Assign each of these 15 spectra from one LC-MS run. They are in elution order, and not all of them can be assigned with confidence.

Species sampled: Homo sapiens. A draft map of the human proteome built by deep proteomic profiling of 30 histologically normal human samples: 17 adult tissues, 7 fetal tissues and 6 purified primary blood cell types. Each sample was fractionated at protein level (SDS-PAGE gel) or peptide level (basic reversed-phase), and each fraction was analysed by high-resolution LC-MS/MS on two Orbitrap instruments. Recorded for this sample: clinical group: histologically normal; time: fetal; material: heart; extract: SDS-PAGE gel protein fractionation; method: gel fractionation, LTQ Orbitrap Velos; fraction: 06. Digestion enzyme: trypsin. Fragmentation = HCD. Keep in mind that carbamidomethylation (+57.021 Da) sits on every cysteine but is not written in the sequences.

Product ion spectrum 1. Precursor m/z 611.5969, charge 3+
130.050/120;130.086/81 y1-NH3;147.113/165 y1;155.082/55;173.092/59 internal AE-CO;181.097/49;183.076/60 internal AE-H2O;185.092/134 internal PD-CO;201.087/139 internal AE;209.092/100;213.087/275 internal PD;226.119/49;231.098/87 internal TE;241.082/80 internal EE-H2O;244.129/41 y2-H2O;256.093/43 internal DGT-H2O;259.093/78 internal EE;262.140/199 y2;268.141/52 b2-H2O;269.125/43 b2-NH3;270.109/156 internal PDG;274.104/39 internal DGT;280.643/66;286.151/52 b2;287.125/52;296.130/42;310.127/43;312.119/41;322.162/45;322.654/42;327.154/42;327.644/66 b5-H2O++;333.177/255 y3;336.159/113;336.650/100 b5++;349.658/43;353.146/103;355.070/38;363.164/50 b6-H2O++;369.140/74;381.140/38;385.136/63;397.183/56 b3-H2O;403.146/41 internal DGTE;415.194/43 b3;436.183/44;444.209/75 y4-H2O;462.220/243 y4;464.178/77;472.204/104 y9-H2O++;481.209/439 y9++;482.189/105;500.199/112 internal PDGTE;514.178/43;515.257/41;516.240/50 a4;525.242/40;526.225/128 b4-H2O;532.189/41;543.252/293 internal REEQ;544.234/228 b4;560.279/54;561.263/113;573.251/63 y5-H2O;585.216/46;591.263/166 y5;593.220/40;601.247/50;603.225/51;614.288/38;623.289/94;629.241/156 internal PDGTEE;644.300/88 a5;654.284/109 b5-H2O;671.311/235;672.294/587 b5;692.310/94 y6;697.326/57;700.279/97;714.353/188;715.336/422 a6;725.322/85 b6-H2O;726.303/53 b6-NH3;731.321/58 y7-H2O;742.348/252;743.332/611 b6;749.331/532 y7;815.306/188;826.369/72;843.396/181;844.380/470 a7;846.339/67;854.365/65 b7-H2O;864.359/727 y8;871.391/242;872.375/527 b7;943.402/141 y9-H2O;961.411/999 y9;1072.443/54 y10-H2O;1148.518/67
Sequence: Q[Deamidated]REEQAEPDGTEEADK, near certain
Explained intensity: 73%
Organism: Homo sapiens
Order not shown by the fragments: Q1-R2

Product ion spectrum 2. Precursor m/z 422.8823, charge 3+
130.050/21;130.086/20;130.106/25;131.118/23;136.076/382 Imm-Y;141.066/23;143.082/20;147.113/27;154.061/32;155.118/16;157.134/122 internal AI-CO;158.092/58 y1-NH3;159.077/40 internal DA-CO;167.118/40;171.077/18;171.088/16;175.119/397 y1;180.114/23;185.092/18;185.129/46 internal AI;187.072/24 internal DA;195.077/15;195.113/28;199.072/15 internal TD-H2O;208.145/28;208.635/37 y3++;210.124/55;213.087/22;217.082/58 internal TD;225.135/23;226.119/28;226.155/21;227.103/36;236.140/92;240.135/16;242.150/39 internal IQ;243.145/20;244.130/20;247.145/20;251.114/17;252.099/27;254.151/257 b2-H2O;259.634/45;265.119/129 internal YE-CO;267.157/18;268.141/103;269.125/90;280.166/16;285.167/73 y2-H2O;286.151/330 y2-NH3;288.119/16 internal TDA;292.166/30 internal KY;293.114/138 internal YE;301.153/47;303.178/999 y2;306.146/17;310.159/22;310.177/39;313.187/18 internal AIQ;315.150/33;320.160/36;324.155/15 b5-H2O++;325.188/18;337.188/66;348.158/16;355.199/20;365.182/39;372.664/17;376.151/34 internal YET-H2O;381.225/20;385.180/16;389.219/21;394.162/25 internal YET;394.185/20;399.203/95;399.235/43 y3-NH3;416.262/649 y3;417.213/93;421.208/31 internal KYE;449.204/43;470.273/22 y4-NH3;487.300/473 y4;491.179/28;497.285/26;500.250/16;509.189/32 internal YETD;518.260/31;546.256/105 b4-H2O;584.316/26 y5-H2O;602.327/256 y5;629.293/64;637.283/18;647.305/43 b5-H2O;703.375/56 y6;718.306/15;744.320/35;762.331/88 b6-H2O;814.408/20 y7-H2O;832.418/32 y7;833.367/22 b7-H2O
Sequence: [Acetyl]-TKYETDAIQR, near certain
Explained intensity: 72%
Order not shown by the fragments: T1-Y3

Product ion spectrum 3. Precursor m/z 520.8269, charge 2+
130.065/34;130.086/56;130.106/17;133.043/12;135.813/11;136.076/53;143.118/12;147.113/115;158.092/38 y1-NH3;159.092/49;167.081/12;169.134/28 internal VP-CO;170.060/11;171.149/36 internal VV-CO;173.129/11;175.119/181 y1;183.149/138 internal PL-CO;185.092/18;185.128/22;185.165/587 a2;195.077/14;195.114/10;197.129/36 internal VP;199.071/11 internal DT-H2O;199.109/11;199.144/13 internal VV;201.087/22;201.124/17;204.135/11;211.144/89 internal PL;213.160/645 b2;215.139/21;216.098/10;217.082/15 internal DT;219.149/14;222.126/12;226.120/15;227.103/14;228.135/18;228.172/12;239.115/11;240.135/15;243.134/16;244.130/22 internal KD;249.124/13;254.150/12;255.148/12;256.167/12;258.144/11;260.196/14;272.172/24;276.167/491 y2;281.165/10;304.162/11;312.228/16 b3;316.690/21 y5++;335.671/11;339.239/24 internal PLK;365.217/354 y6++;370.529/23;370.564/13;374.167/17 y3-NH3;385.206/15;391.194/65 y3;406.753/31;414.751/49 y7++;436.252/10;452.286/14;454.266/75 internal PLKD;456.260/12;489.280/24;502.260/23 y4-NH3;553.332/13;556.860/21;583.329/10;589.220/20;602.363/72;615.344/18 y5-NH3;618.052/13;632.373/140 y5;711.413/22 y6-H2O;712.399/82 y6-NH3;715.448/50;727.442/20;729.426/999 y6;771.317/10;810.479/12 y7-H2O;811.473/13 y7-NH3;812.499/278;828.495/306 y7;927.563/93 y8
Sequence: IVVPLKDTR, near certain
Explained intensity: 76%
Organism: Homo sapiens
Order not shown by the fragments: L5-K6

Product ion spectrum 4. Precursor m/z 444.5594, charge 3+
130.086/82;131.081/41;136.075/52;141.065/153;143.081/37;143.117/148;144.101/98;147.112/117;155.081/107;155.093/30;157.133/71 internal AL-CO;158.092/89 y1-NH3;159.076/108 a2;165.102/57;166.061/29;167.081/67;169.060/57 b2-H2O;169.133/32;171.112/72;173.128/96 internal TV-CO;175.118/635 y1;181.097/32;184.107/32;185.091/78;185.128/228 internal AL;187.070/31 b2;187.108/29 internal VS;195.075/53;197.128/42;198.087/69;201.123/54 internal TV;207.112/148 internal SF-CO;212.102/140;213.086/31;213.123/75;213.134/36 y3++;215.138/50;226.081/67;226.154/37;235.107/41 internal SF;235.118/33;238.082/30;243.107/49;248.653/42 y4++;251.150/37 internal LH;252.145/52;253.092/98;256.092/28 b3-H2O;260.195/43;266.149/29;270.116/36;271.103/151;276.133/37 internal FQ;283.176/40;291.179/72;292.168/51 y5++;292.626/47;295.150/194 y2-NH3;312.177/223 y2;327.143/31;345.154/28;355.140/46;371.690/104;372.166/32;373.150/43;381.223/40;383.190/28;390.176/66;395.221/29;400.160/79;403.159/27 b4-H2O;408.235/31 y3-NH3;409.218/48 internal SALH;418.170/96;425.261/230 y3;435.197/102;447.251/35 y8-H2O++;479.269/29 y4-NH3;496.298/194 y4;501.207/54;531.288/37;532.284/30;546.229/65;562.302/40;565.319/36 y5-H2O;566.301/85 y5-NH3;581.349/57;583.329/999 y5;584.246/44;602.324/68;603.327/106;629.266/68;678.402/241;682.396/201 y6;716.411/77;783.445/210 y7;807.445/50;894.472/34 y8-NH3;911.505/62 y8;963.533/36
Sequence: [Acetyl]-GSSFQTVSALHR, near certain
Explained intensity: 51%
Order not shown by the fragments: G1-S2, S3-F4

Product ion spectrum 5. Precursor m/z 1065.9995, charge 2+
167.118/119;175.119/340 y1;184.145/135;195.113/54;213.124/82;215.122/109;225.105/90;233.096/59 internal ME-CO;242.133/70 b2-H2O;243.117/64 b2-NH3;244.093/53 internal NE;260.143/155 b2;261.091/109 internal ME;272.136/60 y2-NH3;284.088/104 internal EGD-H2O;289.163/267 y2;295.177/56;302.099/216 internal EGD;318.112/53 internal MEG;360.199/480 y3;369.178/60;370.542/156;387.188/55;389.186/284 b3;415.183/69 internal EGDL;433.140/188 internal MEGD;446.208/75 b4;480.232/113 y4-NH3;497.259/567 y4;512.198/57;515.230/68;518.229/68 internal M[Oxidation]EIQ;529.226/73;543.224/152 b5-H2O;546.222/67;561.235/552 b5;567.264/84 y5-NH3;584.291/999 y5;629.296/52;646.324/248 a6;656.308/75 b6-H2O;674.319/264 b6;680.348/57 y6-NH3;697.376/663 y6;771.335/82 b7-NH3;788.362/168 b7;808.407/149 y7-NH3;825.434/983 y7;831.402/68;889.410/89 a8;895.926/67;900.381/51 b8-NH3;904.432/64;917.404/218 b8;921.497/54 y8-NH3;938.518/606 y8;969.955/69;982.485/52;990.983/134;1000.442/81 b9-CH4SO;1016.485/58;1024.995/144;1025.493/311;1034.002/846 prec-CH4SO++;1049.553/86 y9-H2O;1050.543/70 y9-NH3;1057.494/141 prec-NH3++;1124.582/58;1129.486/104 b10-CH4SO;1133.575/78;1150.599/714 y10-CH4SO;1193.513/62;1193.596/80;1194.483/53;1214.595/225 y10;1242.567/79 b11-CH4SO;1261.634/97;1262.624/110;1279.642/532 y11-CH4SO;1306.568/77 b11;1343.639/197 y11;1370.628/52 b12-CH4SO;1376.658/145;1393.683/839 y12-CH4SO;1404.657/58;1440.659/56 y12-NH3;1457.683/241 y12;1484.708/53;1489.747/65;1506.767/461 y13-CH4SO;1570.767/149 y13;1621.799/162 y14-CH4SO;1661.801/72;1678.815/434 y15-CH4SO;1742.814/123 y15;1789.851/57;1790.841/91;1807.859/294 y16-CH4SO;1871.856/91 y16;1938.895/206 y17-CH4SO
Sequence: KMEGDLNEM[Oxidation]EIQLSHANR, near certain
Explained intensity: 82%
Order not shown by the fragments: K1-M2, M9-E10

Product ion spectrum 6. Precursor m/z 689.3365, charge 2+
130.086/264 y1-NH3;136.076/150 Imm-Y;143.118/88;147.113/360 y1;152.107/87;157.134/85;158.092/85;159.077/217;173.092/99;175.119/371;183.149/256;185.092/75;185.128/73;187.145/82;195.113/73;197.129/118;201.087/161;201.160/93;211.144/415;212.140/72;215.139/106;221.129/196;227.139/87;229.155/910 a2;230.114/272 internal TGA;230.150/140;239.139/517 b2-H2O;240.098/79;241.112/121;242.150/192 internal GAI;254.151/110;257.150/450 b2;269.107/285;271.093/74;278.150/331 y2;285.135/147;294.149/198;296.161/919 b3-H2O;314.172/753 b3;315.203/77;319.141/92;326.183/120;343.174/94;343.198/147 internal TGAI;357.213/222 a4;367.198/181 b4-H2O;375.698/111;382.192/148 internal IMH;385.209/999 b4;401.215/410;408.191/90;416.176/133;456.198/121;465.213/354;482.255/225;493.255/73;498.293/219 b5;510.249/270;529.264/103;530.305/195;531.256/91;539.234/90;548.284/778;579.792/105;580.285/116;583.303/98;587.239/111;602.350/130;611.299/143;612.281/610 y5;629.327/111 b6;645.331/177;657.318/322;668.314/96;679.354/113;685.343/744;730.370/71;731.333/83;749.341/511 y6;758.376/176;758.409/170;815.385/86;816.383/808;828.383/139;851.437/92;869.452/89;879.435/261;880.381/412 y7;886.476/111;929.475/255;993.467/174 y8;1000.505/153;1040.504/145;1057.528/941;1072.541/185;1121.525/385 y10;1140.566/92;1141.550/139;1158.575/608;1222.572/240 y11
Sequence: [Acetyl]-LTGAIMHYGNMK, near certain
Explained intensity: 40%
Organism: Homo sapiens
Order not shown by the fragments: Y8-N10

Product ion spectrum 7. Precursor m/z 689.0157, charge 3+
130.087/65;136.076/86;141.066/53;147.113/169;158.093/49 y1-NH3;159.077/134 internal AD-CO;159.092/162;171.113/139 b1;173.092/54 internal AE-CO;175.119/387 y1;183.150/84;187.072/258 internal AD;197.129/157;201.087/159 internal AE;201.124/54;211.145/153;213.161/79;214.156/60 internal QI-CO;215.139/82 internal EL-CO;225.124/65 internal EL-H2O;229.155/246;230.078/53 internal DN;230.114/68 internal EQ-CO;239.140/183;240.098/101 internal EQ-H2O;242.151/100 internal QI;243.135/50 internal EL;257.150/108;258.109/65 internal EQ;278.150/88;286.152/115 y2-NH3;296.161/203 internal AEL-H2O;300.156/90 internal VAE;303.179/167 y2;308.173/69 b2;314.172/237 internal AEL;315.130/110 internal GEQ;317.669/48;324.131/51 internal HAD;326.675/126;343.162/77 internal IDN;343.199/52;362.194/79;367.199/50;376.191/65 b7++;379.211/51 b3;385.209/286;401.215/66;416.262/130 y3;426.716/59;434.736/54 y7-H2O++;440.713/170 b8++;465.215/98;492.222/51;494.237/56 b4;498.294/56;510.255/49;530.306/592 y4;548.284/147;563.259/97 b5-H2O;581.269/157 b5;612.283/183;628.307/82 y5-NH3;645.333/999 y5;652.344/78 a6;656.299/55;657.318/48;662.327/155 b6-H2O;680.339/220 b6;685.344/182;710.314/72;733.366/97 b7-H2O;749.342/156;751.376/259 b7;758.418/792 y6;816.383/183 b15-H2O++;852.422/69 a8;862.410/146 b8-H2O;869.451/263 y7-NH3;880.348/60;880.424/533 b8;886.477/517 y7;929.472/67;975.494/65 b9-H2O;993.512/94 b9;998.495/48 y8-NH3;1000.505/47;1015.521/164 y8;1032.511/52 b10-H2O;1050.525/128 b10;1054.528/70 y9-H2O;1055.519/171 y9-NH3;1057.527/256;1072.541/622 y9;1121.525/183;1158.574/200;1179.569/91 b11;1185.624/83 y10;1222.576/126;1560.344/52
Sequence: [Acetyl]-KHADSVAELGEQIDNLQR, near certain
Explained intensity: 69%
Order not shown by the fragments: none

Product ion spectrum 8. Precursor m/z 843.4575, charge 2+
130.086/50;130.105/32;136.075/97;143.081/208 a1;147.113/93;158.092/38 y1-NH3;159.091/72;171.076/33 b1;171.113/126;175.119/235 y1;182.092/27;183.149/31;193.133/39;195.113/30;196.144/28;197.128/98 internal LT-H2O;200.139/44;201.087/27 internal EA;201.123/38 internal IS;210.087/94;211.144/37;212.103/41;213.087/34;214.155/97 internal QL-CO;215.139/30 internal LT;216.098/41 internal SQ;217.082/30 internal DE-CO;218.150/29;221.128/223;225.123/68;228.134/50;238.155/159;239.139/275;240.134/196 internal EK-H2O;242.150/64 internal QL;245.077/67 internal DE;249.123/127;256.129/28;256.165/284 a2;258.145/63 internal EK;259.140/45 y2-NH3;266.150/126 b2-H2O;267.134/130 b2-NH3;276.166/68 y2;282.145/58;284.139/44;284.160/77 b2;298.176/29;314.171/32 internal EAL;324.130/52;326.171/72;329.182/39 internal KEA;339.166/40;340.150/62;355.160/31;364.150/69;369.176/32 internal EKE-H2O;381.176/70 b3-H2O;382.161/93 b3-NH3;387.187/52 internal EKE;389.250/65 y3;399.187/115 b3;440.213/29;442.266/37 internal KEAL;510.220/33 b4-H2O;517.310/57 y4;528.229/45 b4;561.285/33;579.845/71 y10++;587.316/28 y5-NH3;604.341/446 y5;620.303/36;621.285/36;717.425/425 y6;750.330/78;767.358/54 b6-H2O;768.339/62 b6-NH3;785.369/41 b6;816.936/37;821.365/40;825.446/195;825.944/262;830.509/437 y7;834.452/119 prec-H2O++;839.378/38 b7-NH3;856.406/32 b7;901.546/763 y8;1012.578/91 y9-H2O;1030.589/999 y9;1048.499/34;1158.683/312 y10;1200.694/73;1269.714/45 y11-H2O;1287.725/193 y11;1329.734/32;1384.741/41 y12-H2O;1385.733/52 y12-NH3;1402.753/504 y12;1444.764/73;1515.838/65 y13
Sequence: [Acetyl]-QLDEKEALISQLTR, near certain
Explained intensity: 70%
Organism: Homo sapiens
Order not shown by the fragments: none

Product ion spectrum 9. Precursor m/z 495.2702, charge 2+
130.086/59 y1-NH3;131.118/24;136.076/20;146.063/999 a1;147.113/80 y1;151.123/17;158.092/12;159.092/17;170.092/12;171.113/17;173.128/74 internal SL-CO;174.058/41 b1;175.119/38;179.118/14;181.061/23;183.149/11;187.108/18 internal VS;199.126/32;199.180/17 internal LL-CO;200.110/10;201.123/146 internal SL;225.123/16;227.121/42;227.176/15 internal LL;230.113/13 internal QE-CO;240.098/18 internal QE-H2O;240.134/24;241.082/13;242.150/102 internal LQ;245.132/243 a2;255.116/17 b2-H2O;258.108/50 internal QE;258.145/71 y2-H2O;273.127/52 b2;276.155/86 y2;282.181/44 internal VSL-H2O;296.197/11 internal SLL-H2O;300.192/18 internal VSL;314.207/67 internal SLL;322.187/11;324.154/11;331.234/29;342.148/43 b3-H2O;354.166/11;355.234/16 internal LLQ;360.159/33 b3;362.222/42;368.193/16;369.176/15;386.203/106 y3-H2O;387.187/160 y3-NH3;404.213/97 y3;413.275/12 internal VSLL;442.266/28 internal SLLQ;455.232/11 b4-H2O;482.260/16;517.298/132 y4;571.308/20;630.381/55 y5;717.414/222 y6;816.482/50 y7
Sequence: [Acetyl]-MVSLLQEK, near certain
Explained intensity: 86%
Order not shown by the fragments: none

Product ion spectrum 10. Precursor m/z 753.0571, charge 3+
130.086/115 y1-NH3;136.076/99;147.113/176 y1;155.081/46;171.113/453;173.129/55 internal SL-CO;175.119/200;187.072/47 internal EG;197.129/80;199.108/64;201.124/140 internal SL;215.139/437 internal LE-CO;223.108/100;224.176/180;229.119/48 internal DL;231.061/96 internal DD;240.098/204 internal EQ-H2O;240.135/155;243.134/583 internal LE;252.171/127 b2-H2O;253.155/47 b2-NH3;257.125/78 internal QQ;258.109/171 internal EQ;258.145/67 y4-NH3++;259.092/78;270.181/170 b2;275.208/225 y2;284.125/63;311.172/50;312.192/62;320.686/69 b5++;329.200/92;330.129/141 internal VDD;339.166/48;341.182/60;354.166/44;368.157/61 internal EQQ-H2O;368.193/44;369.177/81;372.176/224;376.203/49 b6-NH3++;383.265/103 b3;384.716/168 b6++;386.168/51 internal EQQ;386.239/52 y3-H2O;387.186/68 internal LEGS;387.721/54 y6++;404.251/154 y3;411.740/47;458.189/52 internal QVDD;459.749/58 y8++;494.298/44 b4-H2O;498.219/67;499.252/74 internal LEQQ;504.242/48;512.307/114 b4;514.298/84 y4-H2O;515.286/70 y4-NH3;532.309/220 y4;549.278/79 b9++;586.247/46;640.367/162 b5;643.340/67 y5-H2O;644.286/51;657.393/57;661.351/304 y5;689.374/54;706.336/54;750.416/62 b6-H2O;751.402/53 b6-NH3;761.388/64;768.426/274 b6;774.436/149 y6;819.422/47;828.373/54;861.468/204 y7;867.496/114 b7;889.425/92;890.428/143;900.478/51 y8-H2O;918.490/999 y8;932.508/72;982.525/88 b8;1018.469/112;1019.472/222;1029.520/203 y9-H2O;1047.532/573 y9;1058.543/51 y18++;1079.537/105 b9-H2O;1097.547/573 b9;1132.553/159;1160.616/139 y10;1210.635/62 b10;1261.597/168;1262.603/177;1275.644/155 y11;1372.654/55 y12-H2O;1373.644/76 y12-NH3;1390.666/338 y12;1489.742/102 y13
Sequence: [Acetyl]-VKLEQQVDDLEGSLEQEKK, near certain
Explained intensity: 71%
Order not shown by the fragments: none

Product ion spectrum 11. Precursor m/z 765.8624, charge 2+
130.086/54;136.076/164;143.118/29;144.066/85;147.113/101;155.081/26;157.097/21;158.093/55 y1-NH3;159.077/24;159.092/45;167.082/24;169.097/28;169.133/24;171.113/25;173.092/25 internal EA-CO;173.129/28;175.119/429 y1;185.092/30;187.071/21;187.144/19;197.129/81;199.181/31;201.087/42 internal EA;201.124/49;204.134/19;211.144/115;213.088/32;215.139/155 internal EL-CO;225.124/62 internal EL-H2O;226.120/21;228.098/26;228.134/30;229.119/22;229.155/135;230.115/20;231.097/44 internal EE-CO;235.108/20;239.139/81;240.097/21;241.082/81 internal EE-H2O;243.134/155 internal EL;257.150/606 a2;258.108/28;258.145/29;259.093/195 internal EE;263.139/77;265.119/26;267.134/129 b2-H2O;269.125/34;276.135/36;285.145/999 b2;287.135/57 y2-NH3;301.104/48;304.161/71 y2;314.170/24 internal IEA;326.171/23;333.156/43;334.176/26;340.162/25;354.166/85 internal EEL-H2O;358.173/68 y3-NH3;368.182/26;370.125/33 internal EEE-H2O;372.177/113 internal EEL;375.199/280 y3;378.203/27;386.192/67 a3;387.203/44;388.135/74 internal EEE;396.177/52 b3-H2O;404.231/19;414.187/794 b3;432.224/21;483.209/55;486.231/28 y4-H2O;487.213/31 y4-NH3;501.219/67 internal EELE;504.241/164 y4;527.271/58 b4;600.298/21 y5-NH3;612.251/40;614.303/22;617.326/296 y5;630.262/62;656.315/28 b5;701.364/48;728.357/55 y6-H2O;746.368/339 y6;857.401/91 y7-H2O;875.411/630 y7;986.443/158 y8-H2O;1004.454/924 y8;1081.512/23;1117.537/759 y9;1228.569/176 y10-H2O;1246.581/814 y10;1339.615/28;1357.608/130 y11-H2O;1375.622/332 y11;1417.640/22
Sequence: [Acetyl]-IEELEEEIEAER, toss-up or [Acetyl]-IEELEEELEAER, toss-up
Leucine and isoleucine cannot be told apart here.

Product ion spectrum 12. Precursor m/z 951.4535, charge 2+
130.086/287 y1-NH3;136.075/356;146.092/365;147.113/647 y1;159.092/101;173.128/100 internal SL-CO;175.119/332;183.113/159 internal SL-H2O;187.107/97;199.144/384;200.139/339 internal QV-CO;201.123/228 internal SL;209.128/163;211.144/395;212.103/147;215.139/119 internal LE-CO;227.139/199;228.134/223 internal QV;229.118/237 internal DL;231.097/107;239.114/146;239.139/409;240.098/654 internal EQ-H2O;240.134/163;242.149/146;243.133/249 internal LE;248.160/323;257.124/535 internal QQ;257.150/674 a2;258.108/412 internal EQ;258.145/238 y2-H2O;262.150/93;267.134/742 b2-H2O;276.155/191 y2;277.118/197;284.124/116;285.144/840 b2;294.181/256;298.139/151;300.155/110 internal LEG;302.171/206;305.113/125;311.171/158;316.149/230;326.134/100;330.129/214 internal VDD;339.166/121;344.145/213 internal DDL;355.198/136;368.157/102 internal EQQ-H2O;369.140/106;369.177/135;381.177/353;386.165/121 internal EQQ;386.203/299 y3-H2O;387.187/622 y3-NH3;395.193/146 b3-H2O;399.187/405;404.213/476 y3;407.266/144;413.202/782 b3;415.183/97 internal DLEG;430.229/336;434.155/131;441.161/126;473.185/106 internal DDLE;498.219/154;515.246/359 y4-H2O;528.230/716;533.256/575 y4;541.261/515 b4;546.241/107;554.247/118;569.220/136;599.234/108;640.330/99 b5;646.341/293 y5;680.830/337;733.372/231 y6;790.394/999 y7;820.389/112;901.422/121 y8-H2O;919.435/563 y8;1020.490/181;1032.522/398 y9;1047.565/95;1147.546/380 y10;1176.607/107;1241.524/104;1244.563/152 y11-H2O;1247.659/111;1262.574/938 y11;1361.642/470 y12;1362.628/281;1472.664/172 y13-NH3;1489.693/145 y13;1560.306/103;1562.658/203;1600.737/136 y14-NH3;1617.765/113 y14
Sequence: [Acetyl]-LEQQVDDLEGSLEQEK, near certain
Explained intensity: 62%
Order not shown by the fragments: L1-E2

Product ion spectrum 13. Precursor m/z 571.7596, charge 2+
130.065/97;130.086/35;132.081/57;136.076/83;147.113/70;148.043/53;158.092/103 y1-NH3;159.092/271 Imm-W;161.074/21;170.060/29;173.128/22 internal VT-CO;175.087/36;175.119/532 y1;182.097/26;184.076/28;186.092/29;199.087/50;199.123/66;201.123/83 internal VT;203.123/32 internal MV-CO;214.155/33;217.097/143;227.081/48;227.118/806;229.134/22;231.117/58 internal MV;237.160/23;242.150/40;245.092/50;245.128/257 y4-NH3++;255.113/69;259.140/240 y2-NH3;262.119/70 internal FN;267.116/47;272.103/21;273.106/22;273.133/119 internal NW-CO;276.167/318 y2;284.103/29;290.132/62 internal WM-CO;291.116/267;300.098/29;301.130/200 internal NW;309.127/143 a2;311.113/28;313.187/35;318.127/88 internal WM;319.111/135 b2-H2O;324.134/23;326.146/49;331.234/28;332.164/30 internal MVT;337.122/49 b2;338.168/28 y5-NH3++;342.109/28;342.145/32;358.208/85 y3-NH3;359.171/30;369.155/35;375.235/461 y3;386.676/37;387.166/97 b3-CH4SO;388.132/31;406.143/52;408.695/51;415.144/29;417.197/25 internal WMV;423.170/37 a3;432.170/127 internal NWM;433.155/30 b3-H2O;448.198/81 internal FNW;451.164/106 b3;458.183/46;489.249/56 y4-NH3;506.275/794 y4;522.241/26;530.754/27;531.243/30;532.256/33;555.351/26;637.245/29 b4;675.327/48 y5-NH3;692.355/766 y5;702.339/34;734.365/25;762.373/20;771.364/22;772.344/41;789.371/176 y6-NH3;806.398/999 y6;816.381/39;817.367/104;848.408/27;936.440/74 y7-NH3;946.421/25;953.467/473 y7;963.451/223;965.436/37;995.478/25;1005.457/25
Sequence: [Acetyl]-M[Oxidation]FNWMVTR, near certain
Explained intensity: 67%
Order not shown by the fragments: none

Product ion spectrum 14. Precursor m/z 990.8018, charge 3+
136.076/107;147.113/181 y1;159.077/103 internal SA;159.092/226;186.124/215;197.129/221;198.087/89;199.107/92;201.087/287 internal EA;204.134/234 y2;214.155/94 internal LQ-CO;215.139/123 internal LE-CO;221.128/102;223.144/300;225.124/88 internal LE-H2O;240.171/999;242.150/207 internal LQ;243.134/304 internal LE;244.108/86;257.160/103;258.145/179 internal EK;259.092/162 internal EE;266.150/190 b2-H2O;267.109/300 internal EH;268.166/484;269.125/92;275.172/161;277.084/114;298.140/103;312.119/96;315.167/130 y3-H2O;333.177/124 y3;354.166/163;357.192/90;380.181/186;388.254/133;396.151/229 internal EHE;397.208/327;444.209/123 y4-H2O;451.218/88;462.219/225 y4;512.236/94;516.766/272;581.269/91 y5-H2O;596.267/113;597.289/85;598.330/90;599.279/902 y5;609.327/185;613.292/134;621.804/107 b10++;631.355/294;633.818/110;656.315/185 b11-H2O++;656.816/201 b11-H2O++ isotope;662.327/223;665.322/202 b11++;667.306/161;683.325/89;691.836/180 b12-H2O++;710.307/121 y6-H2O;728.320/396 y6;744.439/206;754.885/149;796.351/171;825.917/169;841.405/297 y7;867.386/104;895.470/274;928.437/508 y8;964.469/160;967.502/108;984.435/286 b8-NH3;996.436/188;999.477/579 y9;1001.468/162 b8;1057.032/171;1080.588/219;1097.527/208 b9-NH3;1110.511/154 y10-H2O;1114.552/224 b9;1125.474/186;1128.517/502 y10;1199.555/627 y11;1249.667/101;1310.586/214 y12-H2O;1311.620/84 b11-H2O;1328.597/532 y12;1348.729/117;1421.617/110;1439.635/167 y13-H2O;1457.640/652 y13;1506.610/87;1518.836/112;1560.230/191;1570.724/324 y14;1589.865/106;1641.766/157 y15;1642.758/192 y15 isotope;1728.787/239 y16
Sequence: [Acetyl]-QLEAEKMELQSALEEAEASLEHEEGK, near certain
Explained intensity: 56%
Organism: Homo sapiens
Order not shown by the fragments: Q1-E8
Further peaks fit a co-eluting peptide: GKPEAHFSLIHYAGIVDYNIIGWLQK/3 at m/z 990.53, with b2 186.12, y2 275.17, y3 388.25, y5 631.36, y6 744.44, b9 967.50, b10 1080.59, y11 1348.73, y13 1518.84, y14 1589.87

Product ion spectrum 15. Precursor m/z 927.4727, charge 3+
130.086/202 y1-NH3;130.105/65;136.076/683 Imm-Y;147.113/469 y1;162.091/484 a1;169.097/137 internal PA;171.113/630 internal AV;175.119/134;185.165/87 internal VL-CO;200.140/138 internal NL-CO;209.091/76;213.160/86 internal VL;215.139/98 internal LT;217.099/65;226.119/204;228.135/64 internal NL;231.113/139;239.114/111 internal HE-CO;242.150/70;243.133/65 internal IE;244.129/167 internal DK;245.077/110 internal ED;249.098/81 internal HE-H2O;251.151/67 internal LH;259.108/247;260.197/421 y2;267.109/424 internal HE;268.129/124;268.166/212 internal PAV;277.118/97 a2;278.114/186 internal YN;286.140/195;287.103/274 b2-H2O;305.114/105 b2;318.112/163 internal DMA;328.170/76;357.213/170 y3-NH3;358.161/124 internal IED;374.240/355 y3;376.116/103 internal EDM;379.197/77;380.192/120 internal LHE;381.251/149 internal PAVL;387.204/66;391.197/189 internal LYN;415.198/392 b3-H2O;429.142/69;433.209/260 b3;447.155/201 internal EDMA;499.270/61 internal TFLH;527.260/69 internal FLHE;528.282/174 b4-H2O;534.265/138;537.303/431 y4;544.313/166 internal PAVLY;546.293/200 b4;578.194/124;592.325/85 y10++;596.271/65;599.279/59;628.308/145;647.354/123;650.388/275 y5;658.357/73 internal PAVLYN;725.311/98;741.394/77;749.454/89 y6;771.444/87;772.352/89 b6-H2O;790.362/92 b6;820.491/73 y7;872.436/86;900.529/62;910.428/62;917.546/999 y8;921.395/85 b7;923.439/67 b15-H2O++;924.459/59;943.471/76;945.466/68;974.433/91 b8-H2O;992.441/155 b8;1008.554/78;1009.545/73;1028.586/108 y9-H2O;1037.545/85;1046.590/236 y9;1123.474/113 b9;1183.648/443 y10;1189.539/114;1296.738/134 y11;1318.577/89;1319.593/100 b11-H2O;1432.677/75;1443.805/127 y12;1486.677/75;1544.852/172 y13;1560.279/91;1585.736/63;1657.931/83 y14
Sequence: [Acetyl]-FDKIEDMAMLTFLHEPAVLYNLK, near certain
Explained intensity: 77%
Organism: Homo sapiens
Order not shown by the fragments: F1-D2, E5-D6